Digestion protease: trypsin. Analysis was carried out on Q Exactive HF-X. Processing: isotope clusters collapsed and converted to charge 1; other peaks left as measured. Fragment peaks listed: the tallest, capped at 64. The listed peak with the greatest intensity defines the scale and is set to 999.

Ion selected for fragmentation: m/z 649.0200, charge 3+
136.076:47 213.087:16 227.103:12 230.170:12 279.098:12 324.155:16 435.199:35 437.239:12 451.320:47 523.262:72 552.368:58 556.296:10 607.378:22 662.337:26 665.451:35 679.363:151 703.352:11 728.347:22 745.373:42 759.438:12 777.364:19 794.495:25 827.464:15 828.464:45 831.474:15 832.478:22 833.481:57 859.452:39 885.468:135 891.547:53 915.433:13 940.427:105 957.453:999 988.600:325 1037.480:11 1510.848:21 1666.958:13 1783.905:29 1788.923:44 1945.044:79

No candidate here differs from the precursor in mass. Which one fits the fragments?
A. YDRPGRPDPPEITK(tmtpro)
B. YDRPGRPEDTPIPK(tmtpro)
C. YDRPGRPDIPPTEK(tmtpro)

Answer: A (YDRPGRPDPPEITK(tmtpro)). For the b and y ions, the match counts are 12 for A, 6 for B and 8 for C.

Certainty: 0.99
Assigned peaks: 136.076 (immonium Y), 213.087 (int PD), 227.103 (int PE), 279.098 (b2), 324.155 (int PPE), 435.199 (b3), 437.239 (int PPEI), 451.320 (y1), 523.262 (int PGRPD), 552.368 (y2), 665.451 (y3), 728.347 (b6-NH3), 745.373 (b6), 794.495 (y4), 891.547 (y5), 940.427 (b8-NH3), 957.453 (b8), 988.600 (y6), 1037.480 (b9-NH3), 1510.848 (y11), 1666.958 (y12), 1945.044 (prec)